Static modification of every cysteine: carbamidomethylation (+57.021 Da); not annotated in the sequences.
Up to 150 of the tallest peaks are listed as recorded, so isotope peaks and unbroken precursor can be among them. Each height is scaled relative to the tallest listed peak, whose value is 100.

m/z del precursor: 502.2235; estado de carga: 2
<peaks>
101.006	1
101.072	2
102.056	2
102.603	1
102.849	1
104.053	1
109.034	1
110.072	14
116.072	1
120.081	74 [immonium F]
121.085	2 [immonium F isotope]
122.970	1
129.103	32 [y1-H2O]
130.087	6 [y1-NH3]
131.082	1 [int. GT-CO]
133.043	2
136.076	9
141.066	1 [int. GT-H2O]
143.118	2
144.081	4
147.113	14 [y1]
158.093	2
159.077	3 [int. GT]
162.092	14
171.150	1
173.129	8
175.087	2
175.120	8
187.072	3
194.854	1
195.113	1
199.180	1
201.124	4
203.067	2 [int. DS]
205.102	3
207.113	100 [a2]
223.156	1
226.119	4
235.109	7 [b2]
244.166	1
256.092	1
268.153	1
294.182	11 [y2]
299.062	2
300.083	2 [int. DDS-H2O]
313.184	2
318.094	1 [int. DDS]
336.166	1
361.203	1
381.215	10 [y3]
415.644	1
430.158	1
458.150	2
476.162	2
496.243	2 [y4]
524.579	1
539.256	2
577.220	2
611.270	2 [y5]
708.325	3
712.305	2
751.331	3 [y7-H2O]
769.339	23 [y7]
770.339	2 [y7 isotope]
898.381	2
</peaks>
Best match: SFGTDDSFK (confident, 99%)
PTMs: none
Intensity explained: 71%
Cleavages seen: 6 of 8
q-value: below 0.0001
Precursor neutral mass: 1002.432 Da
Residues the ladder does not order: S1-F2, G3-T4

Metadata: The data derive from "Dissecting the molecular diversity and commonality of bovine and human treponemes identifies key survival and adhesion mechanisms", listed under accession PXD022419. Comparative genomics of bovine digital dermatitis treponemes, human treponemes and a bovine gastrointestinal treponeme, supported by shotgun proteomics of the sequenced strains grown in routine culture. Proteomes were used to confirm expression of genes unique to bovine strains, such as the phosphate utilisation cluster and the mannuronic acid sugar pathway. Conditions of this sample: material: cell pellet. Peptides were generated by digestion with trypsin. Spectra were acquired on Q Exactive.